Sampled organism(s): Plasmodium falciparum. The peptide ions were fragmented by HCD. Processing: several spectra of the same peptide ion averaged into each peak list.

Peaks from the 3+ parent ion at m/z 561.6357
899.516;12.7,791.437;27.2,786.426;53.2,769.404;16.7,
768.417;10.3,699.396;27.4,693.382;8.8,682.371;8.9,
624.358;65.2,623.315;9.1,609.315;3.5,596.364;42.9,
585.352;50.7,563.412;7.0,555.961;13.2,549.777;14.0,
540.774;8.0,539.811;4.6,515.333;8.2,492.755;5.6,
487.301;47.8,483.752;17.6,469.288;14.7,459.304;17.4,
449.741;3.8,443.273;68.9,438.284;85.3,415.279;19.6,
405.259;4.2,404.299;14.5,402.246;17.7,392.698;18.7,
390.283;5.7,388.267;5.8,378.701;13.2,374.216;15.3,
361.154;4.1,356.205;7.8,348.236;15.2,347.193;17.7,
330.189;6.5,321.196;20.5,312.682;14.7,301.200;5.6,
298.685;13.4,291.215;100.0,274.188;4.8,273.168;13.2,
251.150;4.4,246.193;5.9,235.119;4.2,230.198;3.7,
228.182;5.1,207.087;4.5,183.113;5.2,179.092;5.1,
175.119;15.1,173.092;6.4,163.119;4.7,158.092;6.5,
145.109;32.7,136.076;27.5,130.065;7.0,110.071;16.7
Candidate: [+144.1021]-QTLHC[+57.0215]LSNFFK[+144.1021]
Match confidence: 0.99
Chemical formula: C71[13C]6H119N19[15N]2O19S
Order taken from the database: none
Peaks accounted for: {"291.215": "y1", "438.284": "y2", "585.352": "y3", "699.396": "y4", "786.426": "y5", "899.516": "y6", "273.168": "b1", "374.216": "b2", "487.301": "b3", "624.358": "b4", "312.682": "b4^2", "392.698": "b5^2", "492.755": "b7^2", "549.777": "b8^2", "623.315": "b9^2", "274.188": "y1-NH3", "682.371": "y4-NH3", "768.417": "y5-H2O", "769.404": "y5-NH3", "356.205": "b2-H2O", "469.288": "b3-H2O", "483.752": "b7-H2O^2", "540.774": "b8-H2O^2", "459.304": "a3", "596.364": "a4", "555.961": "precursor-NH3^3", "251.150": "internal-LH", "361.154": "internal-C[+57.0215]LS", "110.071": "Imm-H", "145.109": "intact tag"}